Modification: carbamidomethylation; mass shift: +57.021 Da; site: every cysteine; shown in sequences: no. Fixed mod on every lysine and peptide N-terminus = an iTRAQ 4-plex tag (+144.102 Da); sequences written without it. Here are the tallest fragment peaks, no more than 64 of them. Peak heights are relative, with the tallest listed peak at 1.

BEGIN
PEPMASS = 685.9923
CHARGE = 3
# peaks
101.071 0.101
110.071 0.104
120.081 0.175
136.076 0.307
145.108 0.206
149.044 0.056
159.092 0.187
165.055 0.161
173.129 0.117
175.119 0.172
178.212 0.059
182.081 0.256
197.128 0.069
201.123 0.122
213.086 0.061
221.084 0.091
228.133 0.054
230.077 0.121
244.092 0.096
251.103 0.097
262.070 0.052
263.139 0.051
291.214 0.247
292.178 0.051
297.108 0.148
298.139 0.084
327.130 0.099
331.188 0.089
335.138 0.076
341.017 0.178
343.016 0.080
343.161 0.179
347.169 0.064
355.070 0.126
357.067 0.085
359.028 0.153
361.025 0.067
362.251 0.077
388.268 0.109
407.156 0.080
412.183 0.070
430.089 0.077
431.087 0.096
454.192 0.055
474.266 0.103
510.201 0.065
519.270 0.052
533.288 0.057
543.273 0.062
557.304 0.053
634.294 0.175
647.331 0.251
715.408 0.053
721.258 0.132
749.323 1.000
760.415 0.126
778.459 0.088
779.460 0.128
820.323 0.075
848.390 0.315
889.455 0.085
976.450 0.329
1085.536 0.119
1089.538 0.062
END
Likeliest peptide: WSTDDVQINDISLQDY
How sure: very high
Alternative assignments: n/a
Mods: only the fixed ones
Intensity explained: 42%
Bond coverage: 9 of 15
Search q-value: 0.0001
Cleavage: one end was not made by the enzyme
Order not fixed by the main ion series: S2-T3, N9-Q14
Peak annotations: b5 = 749.323 | b7 = 976.450 | b6 = 848.390 | Imm-Y = 136.076 | y1 = 182.081 | tag ion = 145.108 | Imm-W = 159.092 | internal DVQ = 343.161 | b4 = 634.294 | y2 = 297.108 | Imm-Q = 101.071 | b1 = 331.188 | y3-H2O = 407.156 | b8 = 1089.538 | b3 = 519.270

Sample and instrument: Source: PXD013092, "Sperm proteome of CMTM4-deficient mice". In terms of species, the sample is from Mus musculus. Conditions of this sample: material: sperm; itraq mix: Cmtm4 knockout and wild type. The digestion used trypsin. Recorded on Q Exactive.